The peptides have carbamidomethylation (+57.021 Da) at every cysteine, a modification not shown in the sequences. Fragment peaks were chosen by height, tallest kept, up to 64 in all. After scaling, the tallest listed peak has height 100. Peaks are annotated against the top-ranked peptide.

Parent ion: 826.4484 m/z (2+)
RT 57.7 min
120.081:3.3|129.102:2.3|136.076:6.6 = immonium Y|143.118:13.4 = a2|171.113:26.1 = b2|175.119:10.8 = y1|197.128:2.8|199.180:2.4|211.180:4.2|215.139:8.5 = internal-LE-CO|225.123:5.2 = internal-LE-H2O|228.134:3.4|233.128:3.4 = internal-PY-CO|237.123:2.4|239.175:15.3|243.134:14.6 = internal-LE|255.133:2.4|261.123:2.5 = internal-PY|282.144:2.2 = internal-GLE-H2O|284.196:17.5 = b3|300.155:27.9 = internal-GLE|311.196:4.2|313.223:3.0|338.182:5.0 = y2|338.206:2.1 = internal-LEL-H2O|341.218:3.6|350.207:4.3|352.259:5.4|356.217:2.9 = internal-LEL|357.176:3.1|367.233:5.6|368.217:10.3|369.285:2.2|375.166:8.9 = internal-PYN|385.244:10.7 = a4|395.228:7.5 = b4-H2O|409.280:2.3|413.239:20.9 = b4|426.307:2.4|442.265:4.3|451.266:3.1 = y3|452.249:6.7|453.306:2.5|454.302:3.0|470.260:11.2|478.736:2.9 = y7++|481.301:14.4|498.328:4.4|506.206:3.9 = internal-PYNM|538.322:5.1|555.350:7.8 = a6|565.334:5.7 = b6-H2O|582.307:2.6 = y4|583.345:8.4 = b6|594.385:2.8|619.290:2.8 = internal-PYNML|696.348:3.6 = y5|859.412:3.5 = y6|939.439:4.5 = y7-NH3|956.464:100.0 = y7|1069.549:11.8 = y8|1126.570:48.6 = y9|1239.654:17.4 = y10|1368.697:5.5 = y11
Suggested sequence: IGLELGLPYNMLYR [0.99]
Modifications: none; Calculated mass: 1650.8803 Da; Mass error: +1.1 ppm; Bond coverage: 12 of 13; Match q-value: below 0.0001; From protein: GMP synthase [glutamine-hydrolyzing] (guaA, B6EGZ6); Residues: 379-392; Species: Aliivibrio salmonicida; Order not fixed by the main ion series: I1-G2

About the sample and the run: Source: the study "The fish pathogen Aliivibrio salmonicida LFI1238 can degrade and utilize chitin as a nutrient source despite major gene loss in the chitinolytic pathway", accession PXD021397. Organism: Aliivibrio salmonicida LFI1238. Sample details: strain: LFI1238; medium: minimal medium with 1% beta-chitin as sole carbon source; time: mid-exponential phase. Enzymatic digestion was performed using trypsin. Data were collected with HCD fragmentation on Q Exactive.